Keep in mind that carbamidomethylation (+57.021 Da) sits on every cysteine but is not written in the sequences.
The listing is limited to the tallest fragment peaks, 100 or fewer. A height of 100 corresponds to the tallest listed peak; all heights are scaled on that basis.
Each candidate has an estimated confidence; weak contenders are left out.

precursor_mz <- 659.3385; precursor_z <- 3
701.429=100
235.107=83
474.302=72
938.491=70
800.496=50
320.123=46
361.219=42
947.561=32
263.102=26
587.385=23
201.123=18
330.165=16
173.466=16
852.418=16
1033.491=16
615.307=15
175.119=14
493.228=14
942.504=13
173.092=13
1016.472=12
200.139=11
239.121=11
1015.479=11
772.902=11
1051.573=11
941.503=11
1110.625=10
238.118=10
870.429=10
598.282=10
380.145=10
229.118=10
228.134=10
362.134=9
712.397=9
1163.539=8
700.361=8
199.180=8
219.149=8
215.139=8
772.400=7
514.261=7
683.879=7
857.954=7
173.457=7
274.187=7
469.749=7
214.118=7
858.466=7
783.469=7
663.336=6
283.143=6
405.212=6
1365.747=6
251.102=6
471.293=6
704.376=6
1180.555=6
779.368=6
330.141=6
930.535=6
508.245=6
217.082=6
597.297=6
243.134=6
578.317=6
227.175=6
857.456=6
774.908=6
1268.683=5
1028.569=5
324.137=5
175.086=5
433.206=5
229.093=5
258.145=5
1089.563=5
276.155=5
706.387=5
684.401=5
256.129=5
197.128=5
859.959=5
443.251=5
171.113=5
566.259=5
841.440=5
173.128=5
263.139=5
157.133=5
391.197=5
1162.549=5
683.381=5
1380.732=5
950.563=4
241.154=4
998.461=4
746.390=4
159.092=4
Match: DFGIYSELLPHDLSIEK (99%)
Modified residues: none | Molecular formula: C91H138N20O29 | Monoisotopic mass: 1974.9939 Da | Error: -0.1 ppm | Explained intensity: 30% | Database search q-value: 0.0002
Matched peaks:
276.155 → y2+
704.376 → y6+
841.440 → y7+
938.491 → y8+
469.749 → y8++
1051.573 → y9+
1380.732 → y12+
772.400 → y13++
857.456 → y15++
263.102 → b2+
320.123 → b3+
433.206 → b4+
258.145 → y2-H2O+
235.107 → a2+
405.212 → a4+
330.165 → int(SEL)
362.134 → int(YSE-H2O)
380.145 → int(YSE)
443.251 → int(SELL)
493.228 → int(IYSE)
772.902 → y13++ iso1
857.954 → y15++ iso1

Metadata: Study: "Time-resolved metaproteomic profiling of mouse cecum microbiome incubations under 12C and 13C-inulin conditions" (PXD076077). The sample was digested using trypsin. Mass spectrometer: Orbitrap Fusion. Fragmentation method: HCD.